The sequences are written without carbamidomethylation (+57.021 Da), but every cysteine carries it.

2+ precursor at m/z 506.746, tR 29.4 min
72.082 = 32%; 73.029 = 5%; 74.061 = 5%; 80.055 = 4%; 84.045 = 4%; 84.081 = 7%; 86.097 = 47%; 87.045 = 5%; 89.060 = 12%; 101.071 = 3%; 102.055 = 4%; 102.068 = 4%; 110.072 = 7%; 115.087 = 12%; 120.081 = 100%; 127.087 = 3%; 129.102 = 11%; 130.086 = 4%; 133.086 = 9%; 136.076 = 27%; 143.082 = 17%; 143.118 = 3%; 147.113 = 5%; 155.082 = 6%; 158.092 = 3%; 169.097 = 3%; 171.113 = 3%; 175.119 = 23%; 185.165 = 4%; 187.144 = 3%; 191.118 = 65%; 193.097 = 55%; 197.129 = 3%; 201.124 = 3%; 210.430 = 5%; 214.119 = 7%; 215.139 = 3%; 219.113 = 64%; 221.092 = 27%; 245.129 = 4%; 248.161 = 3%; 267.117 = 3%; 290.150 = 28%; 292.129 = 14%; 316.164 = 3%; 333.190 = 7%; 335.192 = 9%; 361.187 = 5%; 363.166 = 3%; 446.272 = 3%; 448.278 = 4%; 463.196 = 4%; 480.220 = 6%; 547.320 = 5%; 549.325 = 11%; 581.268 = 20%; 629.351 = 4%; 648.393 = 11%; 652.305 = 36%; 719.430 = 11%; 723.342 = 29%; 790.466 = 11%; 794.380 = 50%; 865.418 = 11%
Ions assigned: [(74.061, "immonium T"), (115.087, "internal-AA-CO"), (120.081, "immonium F"), (143.082, "internal-AA"), (158.092, "y1-NH3"), (175.119, "y1"), (191.118, "a2"), (214.119, "internal-AAA"), (219.113, "b2"), (290.150, "b3"), (292.129, "internal-TW(kyn)"), (333.190, "a4"), (361.187, "b4"), (363.166, "internal-ATW(kyn)"), (463.196, "y3-NH3"), (480.220, "y3"), (581.268, "y4"), (652.305, "y5"), (723.342, "b7"), (794.380, "y7"), (865.418, "y8")]
Candidate: FAAAATW(kyn)DR
Posterior probability: 0.80
Neutral mass: 1011.477 Da

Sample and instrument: The sample was taken from Cupriavidus necator H16. Sample conditions: strain: H16 (DSM 428); genome: GCA_000009285.2; material: whole cells; setting: chemostat steady state; medium: minimal medium, ammonium limitation (fructose carbon source); dilution rate: 0.25 per hour. Peptides were produced with trypsin as the protease. Measured on Q Exactive HF (HCD).